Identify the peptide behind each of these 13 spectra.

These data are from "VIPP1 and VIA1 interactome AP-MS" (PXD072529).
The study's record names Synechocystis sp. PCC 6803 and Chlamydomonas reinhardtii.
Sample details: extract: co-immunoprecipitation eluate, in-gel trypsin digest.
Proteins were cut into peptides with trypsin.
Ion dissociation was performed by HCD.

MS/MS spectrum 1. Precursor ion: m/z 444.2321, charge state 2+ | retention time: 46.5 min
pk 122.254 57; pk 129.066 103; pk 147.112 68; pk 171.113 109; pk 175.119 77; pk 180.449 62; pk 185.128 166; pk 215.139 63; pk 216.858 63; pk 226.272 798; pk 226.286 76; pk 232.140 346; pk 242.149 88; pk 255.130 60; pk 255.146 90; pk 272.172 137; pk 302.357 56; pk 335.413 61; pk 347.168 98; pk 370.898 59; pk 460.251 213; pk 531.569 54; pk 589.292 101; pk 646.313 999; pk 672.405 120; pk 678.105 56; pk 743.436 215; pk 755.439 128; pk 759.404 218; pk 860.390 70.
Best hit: GALGELDGR
Confidence in the match: 0.99
Labelled peaks: 646.313 y6, 232.140 y2, 759.404 y7, 460.251 y4, 185.128 int AL, 171.113 int LG, 129.066 b2, 589.292 y5, 347.168 y3, 242.149 b3, 175.119 y1

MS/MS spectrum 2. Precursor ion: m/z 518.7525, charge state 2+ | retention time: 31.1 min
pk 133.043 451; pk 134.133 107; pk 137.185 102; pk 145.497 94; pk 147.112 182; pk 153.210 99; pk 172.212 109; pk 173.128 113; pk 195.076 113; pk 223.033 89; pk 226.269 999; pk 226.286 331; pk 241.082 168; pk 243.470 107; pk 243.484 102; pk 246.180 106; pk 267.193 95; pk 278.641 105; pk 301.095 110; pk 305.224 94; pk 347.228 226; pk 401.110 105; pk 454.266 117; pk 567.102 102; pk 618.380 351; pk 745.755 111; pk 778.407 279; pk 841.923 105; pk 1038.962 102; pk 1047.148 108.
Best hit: EEC[Carbamidomethyl]GTITVK
Confidence in the match: 0.99
Labelled peaks: 133.043 immonium C(cam), 618.380 y6, 778.407 y7, 347.228 y3, 147.112 y1, 241.082 b2-18, 246.180 y2, 401.110 b3-18

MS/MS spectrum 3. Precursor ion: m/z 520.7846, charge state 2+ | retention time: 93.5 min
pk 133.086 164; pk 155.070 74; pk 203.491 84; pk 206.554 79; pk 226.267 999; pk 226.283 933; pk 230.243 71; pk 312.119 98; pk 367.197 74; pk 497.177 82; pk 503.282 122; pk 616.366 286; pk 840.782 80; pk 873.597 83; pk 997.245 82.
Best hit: [Gln->pyro-Glu]-QEALLNEIK
Confidence in the match: 0.90
Labelled peaks: 616.366 y5, 503.282 y4, 312.119 b3

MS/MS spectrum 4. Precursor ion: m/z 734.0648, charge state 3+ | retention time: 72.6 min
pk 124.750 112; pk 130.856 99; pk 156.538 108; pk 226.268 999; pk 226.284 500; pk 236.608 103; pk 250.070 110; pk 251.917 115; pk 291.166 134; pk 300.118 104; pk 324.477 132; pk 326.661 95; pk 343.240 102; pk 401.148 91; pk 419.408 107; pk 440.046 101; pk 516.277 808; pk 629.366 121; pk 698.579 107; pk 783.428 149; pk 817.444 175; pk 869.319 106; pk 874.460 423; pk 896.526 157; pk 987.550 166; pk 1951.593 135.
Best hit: IKLNQGELSTELGSTIPQSGK
Confidence in the match: 0.90
Labelled peaks: 516.277 y5, 874.460 y9, 817.444 y8, 987.550 y10, 896.526 b8, 783.428 b7, 291.166 y3, 629.366 y6

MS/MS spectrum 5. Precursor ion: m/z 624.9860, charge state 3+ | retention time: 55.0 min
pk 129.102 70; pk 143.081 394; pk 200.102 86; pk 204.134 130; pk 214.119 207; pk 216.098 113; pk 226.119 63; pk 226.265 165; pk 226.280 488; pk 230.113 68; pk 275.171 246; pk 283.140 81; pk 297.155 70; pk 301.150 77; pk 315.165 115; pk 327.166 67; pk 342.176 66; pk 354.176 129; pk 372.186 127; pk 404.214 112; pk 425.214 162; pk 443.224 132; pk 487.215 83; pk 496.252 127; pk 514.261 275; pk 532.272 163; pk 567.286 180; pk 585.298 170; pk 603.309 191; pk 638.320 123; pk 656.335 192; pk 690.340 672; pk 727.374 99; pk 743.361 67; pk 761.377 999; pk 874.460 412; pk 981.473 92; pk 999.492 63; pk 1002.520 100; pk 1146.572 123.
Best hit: AAATGAAAAAGSQLASAQEAGK
Confidence in the match: 0.99
Labelled peaks: 761.377 y8, 690.340 y7, 874.460 y9, 143.081 b2, 514.261 b7, 275.171 y3, 214.119 b3, 656.335 b9, 603.309 y6, 567.286 b8-18, 585.298 b8, 532.272 y5, 425.214 b6-18, 443.224 b6, 204.134 y2, 354.176 b5-18, 372.186 b5, 496.252 b7-18, 638.320 b9-18, 1146.572 y12, 315.165 b4, 216.098 int SQ, 404.214 y4, 1002.520 y10, 727.374 b10, 981.473 b13-18, 200.102 int AQ, 301.150 int AATG, 297.155 b4-18, 129.102 y1-18, 230.113 int ATG, 743.361 y8-18, 999.492 b13

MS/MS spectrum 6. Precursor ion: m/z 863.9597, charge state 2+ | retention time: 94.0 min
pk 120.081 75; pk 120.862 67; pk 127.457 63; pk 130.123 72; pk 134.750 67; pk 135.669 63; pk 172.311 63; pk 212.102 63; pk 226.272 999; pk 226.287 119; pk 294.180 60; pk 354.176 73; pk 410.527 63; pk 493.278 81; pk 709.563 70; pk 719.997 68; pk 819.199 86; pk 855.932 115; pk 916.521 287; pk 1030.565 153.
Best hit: NPDGTLVNPAAAIQAFK
Confidence in the match: 0.90
Labelled peaks: 916.521 y9, 1030.565 y10, 493.278 y4, 120.081 immonium F, 354.176 int NPAA, 212.102 b2, 294.180 y2

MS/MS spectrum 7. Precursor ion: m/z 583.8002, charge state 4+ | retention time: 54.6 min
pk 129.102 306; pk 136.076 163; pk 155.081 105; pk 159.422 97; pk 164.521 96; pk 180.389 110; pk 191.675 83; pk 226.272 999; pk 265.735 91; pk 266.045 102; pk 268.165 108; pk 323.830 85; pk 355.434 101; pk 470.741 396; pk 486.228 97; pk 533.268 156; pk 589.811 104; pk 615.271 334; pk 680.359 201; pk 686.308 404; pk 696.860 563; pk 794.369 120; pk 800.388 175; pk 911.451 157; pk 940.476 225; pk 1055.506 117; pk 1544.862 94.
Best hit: RAEEEAPKPGLVDPYEEFKK
Confidence in the match: 0.90
Labelled peaks: 696.860 b13^2, 686.308 b6, 470.741 y7^2, 615.271 b5, 129.102 y1-18, 940.476 y7, 680.359 y5, 136.076 immonium Y, 911.451 b8, 533.268 b10^2, 794.369 int PYEEFK, 1055.506 y8, 268.165 int PGL, 155.081 int PG, 589.811 b11^2, 486.228 b4

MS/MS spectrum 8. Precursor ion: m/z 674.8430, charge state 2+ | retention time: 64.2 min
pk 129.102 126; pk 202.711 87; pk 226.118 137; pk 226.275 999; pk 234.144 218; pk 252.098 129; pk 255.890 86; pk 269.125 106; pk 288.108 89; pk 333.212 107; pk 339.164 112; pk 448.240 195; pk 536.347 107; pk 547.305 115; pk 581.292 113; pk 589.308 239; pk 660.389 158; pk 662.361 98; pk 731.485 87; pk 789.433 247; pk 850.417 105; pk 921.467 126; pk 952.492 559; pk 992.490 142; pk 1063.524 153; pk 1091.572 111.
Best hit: NGPQYELVDVSK
Confidence in the match: 0.99
Labelled peaks: 952.492 y8, 789.433 y7, 589.308 y10^2, 234.144 y2, 448.240 y4, 660.389 y6, 1063.524 y9-17, 226.118 int PQ, 252.098 b3-17, 129.102 y1-18, 547.305 y5, 333.212 y3, 269.125 b3

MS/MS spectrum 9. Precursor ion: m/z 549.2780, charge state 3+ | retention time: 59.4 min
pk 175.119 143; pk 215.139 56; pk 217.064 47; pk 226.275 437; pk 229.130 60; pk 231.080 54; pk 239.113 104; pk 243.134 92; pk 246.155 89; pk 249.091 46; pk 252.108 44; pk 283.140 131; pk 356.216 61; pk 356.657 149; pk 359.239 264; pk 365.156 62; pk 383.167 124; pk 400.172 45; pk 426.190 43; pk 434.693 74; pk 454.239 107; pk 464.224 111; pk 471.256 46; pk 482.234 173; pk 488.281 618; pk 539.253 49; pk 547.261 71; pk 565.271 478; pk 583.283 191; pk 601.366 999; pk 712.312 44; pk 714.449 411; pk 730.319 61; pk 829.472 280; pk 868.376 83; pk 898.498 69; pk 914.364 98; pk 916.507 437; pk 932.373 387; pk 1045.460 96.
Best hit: HTGSVTM[Oxidation]SDIIEIAR
Confidence in the match: 0.99
Labelled peaks: 601.366 y5, 488.281 y4, 565.271 b6-18, 916.507 y8, 714.449 y6, 932.373 b9, 829.472 y7, 359.239 y3, 583.283 b6, 482.234 b5, 356.657 b7-18^2, 175.119 y1, 283.140 b6-18^2, 383.167 b4, 464.224 b5-18, 454.239 a5, 239.113 b2, 914.364 b9-18, 1045.460 b10, 243.134 int IE, 246.155 y2, 868.376 b9-64, 898.498 y8-18, 365.156 b4-18, 730.319 b7, 356.216 int IIE, 229.130 y2-17, 215.139 int IE-28, 231.080 int TM[Oxidation]-18, 249.091 int TM[Oxidation], 471.256 y4-17, 400.172 b8-18^2, 712.312 b7-18

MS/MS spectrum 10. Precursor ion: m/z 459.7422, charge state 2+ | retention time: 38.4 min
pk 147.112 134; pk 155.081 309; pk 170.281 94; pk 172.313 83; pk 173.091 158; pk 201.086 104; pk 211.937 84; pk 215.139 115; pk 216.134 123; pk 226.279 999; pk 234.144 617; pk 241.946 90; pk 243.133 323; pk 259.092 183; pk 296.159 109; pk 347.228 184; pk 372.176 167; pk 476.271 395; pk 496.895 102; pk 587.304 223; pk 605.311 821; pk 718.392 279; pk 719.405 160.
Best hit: EALEEISK
Confidence in the match: 0.99
Labelled peaks: 605.311 y5, 234.144 y2, 476.271 y4, 243.133 int LE, 718.392 y6, 587.304 y5-18, 347.228 y3, 259.092 int EE, 372.176 int LEE, 173.091 a2, 147.112 y1, 216.134 y2-18, 215.139 int LE-28, 296.159 b3-18, 201.086 b2

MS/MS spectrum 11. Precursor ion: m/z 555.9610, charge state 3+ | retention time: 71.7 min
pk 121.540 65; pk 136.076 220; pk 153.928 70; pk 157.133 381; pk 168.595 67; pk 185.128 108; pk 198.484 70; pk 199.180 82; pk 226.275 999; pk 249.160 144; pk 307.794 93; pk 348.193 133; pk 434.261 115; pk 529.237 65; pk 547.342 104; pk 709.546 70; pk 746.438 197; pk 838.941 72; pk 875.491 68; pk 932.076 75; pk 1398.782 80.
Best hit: AIYISNEEAQLTVSK
Confidence in the match: 0.90
Labelled peaks: 157.133 a2, 136.076 immonium Y, 746.438 y7, 348.193 b3, 434.261 y4, 185.128 b2, 547.342 y5, 875.491 y8

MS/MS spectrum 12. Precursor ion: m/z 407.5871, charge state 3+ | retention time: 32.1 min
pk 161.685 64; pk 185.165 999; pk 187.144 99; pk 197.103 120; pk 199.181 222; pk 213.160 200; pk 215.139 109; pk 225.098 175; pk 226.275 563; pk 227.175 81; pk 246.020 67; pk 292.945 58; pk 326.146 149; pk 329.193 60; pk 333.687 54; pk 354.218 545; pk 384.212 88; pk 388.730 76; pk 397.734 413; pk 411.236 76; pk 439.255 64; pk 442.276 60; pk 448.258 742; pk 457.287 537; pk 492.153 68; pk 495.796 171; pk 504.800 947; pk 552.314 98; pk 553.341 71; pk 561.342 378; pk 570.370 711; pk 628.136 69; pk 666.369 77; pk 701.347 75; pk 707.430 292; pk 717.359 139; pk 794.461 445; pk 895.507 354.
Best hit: VLLTSHLGRPK
Confidence in the match: 0.99
Labelled peaks: 185.165 a2, 504.800 y9^2, 448.258 y8^2, 570.370 y5, 354.218 y6^2, 457.287 y4, 794.461 y7, 397.734 y7^2, 561.342 y10^2, 895.507 y8, 707.430 y6, 199.181 int LL-28, 213.160 b2, 225.098 int SH, 495.796 y9-18^2, 326.146 int TSH, 197.103 int SH-28, 215.139 int LT, 187.144 int LT-28, 227.175 int LL, 388.730 y7-18^2, 553.341 y5-17, 439.255 y8-18^2

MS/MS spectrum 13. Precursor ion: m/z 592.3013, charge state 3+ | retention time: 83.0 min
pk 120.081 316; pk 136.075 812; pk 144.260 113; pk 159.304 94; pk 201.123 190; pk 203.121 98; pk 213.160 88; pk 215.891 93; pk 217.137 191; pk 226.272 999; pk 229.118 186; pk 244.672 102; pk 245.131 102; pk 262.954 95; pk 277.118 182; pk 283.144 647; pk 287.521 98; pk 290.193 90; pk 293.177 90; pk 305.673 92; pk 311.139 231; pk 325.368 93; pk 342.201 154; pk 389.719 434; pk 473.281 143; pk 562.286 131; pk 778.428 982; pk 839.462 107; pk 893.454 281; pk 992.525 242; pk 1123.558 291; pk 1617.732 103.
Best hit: YFEVIMVDPAHNAIR
Confidence in the match: 0.99
Labelled peaks: 778.428 y7, 136.075 immonium Y, 283.144 a2, 389.719 y7^2, 120.081 immonium F, 1123.558 y10, 893.454 y8, 992.525 y9, 311.139 b2, 217.137 int IM-28, 201.123 int EV-28, 229.118 int EV, 277.118 int FE, 342.201 int EVI, 473.281 y4, 562.286 y10^2, 245.131 int IM, 305.673 y5^2, 213.160 int VI